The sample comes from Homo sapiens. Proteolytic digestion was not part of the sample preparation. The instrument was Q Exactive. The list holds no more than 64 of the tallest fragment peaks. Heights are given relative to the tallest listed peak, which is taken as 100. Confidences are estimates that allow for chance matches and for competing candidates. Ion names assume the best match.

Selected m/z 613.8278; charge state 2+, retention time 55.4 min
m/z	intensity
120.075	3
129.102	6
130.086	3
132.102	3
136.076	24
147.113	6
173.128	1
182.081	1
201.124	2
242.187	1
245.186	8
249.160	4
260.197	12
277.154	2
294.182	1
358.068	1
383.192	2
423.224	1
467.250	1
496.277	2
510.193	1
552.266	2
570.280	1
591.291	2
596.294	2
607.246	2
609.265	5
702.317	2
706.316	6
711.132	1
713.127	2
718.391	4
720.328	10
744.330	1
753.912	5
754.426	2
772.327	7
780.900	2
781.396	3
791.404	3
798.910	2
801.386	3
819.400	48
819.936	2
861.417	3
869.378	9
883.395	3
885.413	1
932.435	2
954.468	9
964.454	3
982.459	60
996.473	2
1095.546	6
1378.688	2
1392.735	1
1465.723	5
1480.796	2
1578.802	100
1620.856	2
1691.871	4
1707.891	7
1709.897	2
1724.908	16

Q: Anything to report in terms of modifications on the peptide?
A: No, nothing to report.

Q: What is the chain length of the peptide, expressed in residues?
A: The peptide has 11 residues.

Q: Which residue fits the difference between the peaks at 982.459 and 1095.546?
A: The observed gap, 113.087, agrees with the residue mass of leucine or isoleucine (L/I), 113.084.

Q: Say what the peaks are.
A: 132.102 is y1 | 245.186 is y2 | 591.291 is b6 | 720.328 is b7 | 819.400 is b8 | 982.459 is b9 | 1095.546 is b10 | 702.317 is b7-H2O | 801.386 is b8-H2O | 964.454 is b9-H2O | 791.404 is a8 | 954.468 is a9 | 607.246 is internal PHGADE | 136.076 is imm(Y)

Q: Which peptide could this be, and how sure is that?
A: {"LPHGADEVYIL": "99%"}